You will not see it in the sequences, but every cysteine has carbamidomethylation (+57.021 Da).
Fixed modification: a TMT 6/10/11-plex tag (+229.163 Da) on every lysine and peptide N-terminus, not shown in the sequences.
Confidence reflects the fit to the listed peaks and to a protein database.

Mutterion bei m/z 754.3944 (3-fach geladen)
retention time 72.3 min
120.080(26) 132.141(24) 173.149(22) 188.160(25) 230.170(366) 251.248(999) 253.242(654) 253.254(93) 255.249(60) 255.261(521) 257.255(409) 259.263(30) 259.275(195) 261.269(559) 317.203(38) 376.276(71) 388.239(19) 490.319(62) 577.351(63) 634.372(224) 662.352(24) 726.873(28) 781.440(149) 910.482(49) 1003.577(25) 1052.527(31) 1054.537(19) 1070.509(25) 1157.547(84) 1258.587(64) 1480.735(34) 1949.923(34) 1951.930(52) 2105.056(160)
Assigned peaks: y1 at 376.276, y2 at 490.319, y3 at 577.351, y4 at 634.372, y5 at 781.440, y6 at 910.482, y7 at 1070.509, y8 at 1157.547, y9 at 1258.587, b1 at 317.203, b2 at 388.239, b5 at 1003.577, b9 at 1480.735, imm(F) at 120.080, tag ion at 230.170
Putative peptide: SAKEETSCEFGSNK [0.99]
Calculated monoisotopic mass: 2260.1614 Da
Precursor error: -0.0 ppm
Intensity explained: 25%
Bonds covered: 11 of 13
Protein match: Solute carrier family 25 (Mitochondrial phosphate transporter), member 3 (MGAL_10B006256, A0A8B6FIW7)
Position in protein: 76-89
Measured neutral mass: 2260.161 Da
Termini: one end was not made by the enzyme
Stretches of unproven order: K3-E5

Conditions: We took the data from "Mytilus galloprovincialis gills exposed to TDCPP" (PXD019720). Organism(s): Mytilus galloprovincialis. Conditions of this sample: run type: fraction series; material: gills; mixed conditions: control, solvent control (acetone) and TDCPP 10 µg/L at 7 and 28 days; extract: high pH reversed-phase peptide fraction; fraction: fraction 4. Digest: trypsin. Instrument for these spectra: LTQ Orbitrap Elite.